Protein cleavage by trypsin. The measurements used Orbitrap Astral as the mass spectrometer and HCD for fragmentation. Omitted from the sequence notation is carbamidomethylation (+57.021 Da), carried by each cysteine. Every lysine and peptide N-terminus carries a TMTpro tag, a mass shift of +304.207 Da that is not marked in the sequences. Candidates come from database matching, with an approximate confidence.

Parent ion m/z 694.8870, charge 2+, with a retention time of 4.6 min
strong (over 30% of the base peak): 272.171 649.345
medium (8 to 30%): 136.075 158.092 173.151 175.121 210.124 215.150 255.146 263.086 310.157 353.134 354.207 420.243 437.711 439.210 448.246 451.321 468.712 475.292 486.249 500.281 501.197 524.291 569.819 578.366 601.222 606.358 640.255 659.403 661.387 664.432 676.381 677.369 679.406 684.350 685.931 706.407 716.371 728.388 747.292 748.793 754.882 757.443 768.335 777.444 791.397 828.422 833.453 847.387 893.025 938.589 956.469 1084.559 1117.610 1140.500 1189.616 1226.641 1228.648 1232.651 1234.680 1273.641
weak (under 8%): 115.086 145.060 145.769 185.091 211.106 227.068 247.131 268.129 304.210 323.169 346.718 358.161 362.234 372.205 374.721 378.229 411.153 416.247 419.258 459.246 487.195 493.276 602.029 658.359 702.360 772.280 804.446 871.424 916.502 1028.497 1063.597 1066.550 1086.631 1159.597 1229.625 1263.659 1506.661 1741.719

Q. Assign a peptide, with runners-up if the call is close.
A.
1. NLEVEVEPR	0.98

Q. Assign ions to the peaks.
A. 158.092 [y1-NH3], 175.121 [y1], 255.146 [y2-NH3], 272.171 [y2], 358.161 [int. EVE], 419.258 [b1], 500.281 [y4], 661.387 [b3], 728.388 [y6], 1117.610 [b7]

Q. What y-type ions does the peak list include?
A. y1, y2, y4 and y6.

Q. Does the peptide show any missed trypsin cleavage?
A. None.